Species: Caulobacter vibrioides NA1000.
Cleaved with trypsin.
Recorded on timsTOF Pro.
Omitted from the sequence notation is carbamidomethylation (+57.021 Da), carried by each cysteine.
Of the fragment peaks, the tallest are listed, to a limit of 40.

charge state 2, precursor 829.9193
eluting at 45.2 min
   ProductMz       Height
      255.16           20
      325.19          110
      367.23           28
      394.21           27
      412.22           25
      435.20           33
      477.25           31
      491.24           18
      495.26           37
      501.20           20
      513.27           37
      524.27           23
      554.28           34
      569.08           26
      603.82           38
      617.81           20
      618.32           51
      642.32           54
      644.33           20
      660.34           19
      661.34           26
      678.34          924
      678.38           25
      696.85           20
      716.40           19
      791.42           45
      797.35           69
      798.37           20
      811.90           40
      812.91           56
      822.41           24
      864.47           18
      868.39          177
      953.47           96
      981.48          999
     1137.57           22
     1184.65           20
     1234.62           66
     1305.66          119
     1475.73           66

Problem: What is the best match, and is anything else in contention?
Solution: RDYQSFAIPGVASTF
Chance of being right: 90%

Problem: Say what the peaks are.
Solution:
- 524.27: y5
- 678.34: y7
- 791.42: y8
- 435.20: b3
- 797.35: b6
- 868.39: b7
- 981.48: b8
- 491.24: b8++
- 1234.62: b11
- 617.81: b11++
- 1305.66: b12
- 696.85: b13++
- 660.34: y7-H2O
- 644.33: b12-H2O++
- 1475.73: b14-H2O
- 325.19: int. PGVA
- 367.23: int. IPGV
- 412.22: int. PGVAS
- 513.27: int. PGVAST

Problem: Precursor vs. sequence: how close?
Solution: Theoretical m/z 829.9123; mass error +8.5 ppm.

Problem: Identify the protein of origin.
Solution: TonB dependent receptor (CCNA_03615, A0A0H3CDK2), residues 417 to 431.

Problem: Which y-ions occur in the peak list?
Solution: y5, y7 and y8.

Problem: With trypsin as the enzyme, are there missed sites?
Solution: The enzyme failed to cut after R1, giving a count of 1.